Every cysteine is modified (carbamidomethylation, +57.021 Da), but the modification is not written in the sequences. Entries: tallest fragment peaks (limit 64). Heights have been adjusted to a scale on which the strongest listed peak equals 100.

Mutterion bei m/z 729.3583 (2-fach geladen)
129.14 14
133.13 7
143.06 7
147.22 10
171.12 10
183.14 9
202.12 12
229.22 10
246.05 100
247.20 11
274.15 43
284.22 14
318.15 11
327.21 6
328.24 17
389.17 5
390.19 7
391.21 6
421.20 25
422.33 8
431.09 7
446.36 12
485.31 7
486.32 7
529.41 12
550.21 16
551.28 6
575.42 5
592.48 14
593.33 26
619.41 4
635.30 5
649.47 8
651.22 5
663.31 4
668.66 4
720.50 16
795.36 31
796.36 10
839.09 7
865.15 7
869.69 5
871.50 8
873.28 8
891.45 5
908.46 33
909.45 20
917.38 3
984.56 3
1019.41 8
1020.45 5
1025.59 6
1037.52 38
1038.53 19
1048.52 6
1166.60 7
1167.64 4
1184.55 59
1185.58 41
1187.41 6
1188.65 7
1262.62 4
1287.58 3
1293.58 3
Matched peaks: y1 (147.22) | y3 (318.15) | y4 (446.36) | y5 (593.33) | y7 (795.36) | y8 (908.46) | y9 (1037.52) | y10 (1184.55) | y11++ (649.47) | b2 (274.15) | b3 (421.20) | b4 (550.21) | b5 (663.31) | y1-H2O (129.14) | y5-H2O (575.42) | y8-NH3 (891.45) | y9-H2O (1019.41) | y10-H2O (1166.60) | b11-H2O (1293.58) | a1 (133.13) | a2 (246.05) | a5 (635.30) | parent-H2O++ (720.50) | b3 iso1 (422.33) | b4 iso1 (551.28) | y7 iso1 (796.36) | y8 iso1 (909.45) | y9 iso1 (1038.53) | y10 iso1 (1185.58)
Suggested sequence: CLFELSDFKGNK
Conf.: almost certain
Formula: C65H100N16O20S; Monoisotopic mass: 1456.7021 Da; Precursor mass error: -0.0 ppm; Intensity explained: 70%; Bond coverage: 9 of 11; From protein: Beta-crystallin B1 (crybb1, Q6DGZ8); Observed mass: 1456.702 Da

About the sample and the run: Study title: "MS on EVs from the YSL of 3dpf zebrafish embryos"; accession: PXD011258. Derived from Danio rerio. Embryos dissociated with collagenase I; exosomes isolated from supernatant by ultracentrifugation; GFP-trap enrichment; nanoLC C18 100 min gradient on Orbitrap Fusion, HCD with ion trap MS2. Sample details: material: extracellular vesicles. Protease used: trypsin. Recorded with HCD fragmentation (instrument: LTQ Orbitrap). The fragment scans are low resolution (about ±0.5 m/z).